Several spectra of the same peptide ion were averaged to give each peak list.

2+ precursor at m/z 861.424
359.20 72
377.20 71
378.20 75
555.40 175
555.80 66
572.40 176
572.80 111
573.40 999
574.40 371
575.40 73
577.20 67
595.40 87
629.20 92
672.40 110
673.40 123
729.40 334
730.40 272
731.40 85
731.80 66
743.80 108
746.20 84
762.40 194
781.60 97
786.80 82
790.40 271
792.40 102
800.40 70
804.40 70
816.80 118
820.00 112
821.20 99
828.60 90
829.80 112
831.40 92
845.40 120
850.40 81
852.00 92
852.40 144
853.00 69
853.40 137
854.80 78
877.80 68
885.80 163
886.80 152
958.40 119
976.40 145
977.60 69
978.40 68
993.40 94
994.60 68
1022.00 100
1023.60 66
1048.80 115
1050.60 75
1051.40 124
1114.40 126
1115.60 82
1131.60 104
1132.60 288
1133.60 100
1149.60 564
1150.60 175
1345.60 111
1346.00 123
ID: VMAENEYGVGVPVETK
ID confidence: 99%
Alternatives: n/a
Chemical formula: C75H120N18O26S
Explained intensity: 47%
Peak annotations: y(3)+ (377.20); y(5)+ (573.40); y(6)+ (672.40); y(7)+ (729.40); y(8)+ (828.60); y(9)+ (885.80); y(10)+ (1048.80); b(9)+ (993.40); b(10)+ (1050.60); b(11)+ (1149.60); b(13)+ (1345.60); y(3)-H2O+ (359.20); y(5)-H2O+ (555.40); b(11)-H2O+ (1131.60); b(11)-NH3+ (1132.60); p-H2O++ (852.40); y(5)+ isotope (574.40); b(9)+ isotope (994.60); b(11)-NH3+ isotope (1133.60); b(11)+ isotope (1150.60)

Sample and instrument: Taxon: Danio rerio. Fragment ions were generated by CID. Fragment tolerance: 0.5 m/z.